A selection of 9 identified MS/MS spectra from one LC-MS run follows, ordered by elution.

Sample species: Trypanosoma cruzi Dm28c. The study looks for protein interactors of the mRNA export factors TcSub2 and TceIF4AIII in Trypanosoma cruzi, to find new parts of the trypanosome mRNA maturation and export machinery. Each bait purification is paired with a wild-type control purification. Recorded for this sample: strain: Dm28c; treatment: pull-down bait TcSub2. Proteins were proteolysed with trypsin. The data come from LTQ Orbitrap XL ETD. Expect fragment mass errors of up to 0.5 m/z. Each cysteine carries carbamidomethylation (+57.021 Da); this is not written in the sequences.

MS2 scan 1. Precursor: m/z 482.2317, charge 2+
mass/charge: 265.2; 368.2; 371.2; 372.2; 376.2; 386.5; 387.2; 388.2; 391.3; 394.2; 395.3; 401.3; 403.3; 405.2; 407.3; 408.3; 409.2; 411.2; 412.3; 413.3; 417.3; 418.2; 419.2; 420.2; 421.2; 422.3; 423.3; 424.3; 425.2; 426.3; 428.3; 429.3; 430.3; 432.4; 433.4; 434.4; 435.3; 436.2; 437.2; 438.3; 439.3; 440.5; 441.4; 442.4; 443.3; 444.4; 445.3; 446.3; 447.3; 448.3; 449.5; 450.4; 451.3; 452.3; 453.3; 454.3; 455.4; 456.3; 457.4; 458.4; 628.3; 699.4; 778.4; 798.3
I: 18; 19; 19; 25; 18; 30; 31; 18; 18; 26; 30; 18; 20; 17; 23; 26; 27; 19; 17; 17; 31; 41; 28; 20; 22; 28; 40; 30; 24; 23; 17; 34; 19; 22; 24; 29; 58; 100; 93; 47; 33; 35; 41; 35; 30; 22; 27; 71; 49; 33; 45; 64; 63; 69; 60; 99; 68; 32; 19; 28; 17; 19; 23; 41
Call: NAGKDAAAVM[+15.9949], 90%
Matched peaks: b9 = 798.3, y8 = 778.4, y4 = 407.3, b4 = 371.2, b8 = 699.4, y2 = 265.2, b7 = 628.3

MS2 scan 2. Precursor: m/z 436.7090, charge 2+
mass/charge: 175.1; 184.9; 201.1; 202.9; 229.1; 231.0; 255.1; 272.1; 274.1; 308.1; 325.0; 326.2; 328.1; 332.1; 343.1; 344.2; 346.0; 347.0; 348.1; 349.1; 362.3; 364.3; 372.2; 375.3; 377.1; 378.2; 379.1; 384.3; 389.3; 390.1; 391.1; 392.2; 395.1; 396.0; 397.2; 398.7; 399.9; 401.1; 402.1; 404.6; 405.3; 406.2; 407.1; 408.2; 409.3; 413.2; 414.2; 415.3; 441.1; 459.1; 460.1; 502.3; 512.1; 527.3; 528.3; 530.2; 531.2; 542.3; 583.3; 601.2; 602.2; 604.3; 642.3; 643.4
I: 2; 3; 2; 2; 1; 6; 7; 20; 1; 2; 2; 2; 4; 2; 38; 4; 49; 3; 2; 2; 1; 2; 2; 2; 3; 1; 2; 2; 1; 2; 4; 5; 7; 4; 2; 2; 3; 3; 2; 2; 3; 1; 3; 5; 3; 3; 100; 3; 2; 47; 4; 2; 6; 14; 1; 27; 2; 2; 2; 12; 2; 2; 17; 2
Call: DDDIAAPR, 99%
Matched peaks: y4 = 414.2, b3 = 346.0, b4 = 459.1, y3 = 343.1, b5 = 530.2, y2 = 272.1, y6 = 642.3, y5 = 527.3, b6 = 601.2, y2-NH3 = 255.1, b2 = 231.0, b5-H2O = 512.1, b4 iso1 = 460.1, b3-H2O = 328.1, y4 iso1 = 415.3, b4-H2O = 441.1, y1 = 175.1, b6 iso1 = 602.2, y6 iso1 = 643.4, b5 iso1 = 531.2, y5 iso1 = 528.3

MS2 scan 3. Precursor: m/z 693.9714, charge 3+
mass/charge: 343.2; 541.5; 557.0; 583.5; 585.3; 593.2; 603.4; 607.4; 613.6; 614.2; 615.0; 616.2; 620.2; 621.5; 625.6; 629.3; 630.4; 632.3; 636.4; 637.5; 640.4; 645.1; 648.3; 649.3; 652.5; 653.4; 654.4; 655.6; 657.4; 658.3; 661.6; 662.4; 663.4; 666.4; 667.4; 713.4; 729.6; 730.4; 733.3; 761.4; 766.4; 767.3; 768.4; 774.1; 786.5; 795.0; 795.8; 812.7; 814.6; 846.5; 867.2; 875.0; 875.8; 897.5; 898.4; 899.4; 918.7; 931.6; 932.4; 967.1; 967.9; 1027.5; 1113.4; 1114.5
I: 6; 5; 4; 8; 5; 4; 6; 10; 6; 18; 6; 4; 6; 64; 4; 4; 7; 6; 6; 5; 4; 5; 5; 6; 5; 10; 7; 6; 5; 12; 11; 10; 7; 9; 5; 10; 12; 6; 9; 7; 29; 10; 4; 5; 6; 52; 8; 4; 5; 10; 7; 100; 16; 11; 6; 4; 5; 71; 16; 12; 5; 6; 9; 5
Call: FAICMDSAASETYDENKK, 90%
Matched peaks: y15²⁺ = 875.0, y16²⁺ = 931.6, y16³⁺ = 621.5, y14²⁺ = 795.0, y13²⁺ = 729.6, y17²⁺ = 967.1, y7 = 897.5, b15²⁺ = 846.5, y9 = 1113.4, y7 iso1 = 898.4, y9 iso1 = 1114.5, y5-NH3 = 616.2

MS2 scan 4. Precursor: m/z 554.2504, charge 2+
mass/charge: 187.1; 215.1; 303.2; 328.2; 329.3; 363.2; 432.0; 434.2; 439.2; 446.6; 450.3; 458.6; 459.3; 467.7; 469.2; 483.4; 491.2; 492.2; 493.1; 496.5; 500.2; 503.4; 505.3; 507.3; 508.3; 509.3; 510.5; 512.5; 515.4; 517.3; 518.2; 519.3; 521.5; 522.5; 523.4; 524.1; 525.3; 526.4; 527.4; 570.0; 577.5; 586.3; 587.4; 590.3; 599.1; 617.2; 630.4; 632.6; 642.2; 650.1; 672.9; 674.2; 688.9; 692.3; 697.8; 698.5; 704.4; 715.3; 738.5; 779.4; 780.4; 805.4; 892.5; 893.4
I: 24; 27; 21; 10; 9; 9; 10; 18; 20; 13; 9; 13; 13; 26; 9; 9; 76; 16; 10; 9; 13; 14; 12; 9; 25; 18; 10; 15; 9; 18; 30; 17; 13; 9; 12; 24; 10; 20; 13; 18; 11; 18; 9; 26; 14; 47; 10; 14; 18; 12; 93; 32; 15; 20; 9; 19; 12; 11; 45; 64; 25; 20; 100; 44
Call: [+42.0106]-METNVGMQR, 99%
Matched peaks: y4 = 491.2, b5 = 617.2, b6 = 674.2, b4 = 518.2, y8²⁺ = 467.7, y5 = 590.3, y2 or b2 = 303.2, y7 = 805.4, y3 = 434.2, y4 iso1 = 492.2, b4-H2O = 500.2, y6 = 704.4

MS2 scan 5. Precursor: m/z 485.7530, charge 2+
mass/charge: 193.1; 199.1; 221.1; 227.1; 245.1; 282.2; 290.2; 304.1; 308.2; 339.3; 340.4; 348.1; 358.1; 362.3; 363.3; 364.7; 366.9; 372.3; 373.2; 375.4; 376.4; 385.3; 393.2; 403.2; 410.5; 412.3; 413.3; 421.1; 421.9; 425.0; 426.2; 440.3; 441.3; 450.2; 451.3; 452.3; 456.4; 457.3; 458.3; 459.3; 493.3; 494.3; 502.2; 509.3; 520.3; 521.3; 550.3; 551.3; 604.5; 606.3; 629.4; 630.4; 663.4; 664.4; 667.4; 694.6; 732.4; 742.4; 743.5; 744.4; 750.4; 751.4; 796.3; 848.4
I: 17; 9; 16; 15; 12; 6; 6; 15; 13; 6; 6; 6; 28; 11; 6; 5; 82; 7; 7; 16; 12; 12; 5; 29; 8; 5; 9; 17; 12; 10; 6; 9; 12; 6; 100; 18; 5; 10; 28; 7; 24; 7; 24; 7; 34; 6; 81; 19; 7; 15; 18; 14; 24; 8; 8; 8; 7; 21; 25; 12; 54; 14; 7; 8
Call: GYSLVFER, 99%
Matched peaks: y3 = 451.3, y6-H2O²⁺ = 366.9, y4 = 550.3, y6 = 750.4, b5 = 520.3, b4-H2O = 403.2, y5 = 663.4, b5-H2O = 502.2, y4 iso1 = 551.3, y3 iso1 = 452.3, a2 = 193.1, b4 = 421.1, b2 = 221.1, y2 = 304.1, y6 iso1 = 751.4, b3 = 308.2, y7²⁺ = 457.3, b6 = 667.4, y5 iso1 = 664.4, y6-H2O = 732.4, b7 = 796.3, b5 iso1 = 521.3, b3-H2O = 290.2, a4 = 393.2

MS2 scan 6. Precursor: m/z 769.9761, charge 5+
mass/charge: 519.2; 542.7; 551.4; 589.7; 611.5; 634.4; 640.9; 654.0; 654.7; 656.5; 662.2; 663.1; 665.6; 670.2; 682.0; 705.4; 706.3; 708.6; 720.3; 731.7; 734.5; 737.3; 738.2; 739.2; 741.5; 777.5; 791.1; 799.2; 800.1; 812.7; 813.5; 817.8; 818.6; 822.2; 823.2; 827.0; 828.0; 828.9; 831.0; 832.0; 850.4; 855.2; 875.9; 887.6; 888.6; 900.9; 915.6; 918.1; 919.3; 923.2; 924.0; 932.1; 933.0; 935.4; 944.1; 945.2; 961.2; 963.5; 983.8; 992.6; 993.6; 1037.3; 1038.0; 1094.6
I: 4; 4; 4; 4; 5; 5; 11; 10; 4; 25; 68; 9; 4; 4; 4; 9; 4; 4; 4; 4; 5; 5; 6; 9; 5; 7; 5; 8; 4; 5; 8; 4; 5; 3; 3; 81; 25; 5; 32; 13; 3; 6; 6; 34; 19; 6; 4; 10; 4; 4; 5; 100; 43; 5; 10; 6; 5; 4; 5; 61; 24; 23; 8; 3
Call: SWREEGGENNLHSGVPLPLLNAM[+15.9949]VHELTDDDKTR, 90%
Matched peaks: b17²⁺ = 932.1, b15²⁺ = 827.0, y17³⁺ = 662.2, y17²⁺ = 992.6, y15²⁺ = 887.6, y14²⁺ = 831.0, b19²⁺ = 1037.3, y16²⁺ = 944.1, b18³⁺ = 654.0, b12²⁺ = 705.4, y5 = 634.4, y8 = 963.5, y4 = 519.2, y7 = 850.4

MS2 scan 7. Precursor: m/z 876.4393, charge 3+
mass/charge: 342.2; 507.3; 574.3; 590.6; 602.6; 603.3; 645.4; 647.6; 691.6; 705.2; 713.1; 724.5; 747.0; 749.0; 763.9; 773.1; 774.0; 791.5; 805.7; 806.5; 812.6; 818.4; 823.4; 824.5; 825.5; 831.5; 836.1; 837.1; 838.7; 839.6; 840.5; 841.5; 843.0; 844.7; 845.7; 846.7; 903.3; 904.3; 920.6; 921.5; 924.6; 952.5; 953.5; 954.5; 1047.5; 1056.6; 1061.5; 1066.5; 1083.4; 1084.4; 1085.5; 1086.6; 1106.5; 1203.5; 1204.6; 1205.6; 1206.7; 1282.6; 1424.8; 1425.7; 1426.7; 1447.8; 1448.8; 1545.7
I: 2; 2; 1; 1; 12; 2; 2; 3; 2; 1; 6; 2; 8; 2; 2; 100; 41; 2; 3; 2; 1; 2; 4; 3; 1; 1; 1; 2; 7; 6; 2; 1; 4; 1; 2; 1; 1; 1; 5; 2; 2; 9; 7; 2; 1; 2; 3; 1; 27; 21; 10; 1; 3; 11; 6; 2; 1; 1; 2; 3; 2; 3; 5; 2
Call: AALHETTVEMPPFPSVNDAIATSTK, 90%
Matched peaks: y15²⁺ = 773.1, b10 = 1083.4, b10 iso1 = 1084.4, y12²⁺ = 602.6, y12 = 1203.5, b9 or y18²⁺ = 952.5, y16²⁺ = 838.7, y12 iso1 = 1204.6, b13²⁺ = 713.1, y9 = 920.6, b8 = 823.4, b20²⁺ = 1061.5, y11 = 1106.5, y14 = 1447.8, y6-NH3 = 603.3, b13 = 1424.8, y15-H2O²⁺ = 763.9, y9 iso1 = 921.5

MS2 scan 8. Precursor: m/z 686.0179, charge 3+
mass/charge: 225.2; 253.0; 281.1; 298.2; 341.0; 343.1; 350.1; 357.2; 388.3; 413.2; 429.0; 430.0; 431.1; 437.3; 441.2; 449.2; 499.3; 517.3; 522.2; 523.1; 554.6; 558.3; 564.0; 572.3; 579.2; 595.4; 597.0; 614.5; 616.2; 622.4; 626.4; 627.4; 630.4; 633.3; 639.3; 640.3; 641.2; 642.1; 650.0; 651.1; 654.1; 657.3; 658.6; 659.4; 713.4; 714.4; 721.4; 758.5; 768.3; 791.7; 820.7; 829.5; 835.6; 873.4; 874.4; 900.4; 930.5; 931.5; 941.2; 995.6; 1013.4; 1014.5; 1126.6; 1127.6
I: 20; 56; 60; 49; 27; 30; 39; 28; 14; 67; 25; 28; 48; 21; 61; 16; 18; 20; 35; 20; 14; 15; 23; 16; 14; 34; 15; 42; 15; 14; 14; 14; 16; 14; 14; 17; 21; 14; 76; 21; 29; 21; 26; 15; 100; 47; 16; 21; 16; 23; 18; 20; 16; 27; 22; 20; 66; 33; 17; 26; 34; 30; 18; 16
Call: ADTVEELAALIGCPVENVR, 99%
Matched peaks: y6 = 713.4, y12²⁺ = 650.0, y8 = 930.5, y6 iso1 = 714.4, y11²⁺ = 614.5, y9²⁺ = 522.2, b10 = 1013.4, y8 iso1 = 931.5, y6²⁺ = 357.2, y7 = 873.4, b11²⁺ = 564.0, y7²⁺ = 437.3, b7 = 758.5, b9 = 900.4, y4 = 517.3, b8 = 829.5, b11 = 1126.6, y15²⁺ = 835.6, b11 iso1 = 1127.6, y5 = 616.2, y10²⁺ = 579.2, y3 = 388.3

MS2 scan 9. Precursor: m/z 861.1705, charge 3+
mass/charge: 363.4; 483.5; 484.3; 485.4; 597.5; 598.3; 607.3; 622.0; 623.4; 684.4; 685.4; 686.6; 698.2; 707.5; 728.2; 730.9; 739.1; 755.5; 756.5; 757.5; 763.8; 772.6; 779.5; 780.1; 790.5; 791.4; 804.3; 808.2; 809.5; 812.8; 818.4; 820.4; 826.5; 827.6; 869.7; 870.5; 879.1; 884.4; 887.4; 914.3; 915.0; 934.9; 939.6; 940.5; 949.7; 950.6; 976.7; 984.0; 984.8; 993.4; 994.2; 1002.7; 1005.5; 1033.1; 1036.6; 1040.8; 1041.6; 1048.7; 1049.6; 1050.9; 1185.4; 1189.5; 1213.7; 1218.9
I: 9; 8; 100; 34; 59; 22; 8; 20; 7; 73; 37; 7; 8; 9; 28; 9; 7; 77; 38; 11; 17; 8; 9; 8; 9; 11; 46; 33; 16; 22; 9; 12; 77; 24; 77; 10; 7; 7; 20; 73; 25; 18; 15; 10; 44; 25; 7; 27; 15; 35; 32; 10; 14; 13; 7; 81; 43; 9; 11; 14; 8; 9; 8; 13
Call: VLPTVTVQEFVQLTSIAASLPIVR, 90%
Matched peaks: y4 = 484.3, b20-H2O²⁺ = 1040.8, y7 = 755.5, b16-H2O²⁺ = 869.7, y8 = 826.5, b17²⁺ = 914.3, y6 = 684.4, y5 = 597.5, b18²⁺ = 949.7, y7 iso1 = 756.5, y6 iso1 = 685.4, b19²⁺ = 993.4, y4 iso1 = 485.4, y15²⁺ = 808.2, b13²⁺ = 728.2, b19-H2O²⁺ = 984.0, y8 iso1 = 827.6, y5 iso1 = 598.3, y8-NH3 = 809.5, y9 = 939.6, b8-H2O = 820.4, b20²⁺ = 1049.6, y9 iso1 = 940.5, y22²⁺ = 1185.4, b11 = 1213.7, y19²⁺ = 1036.6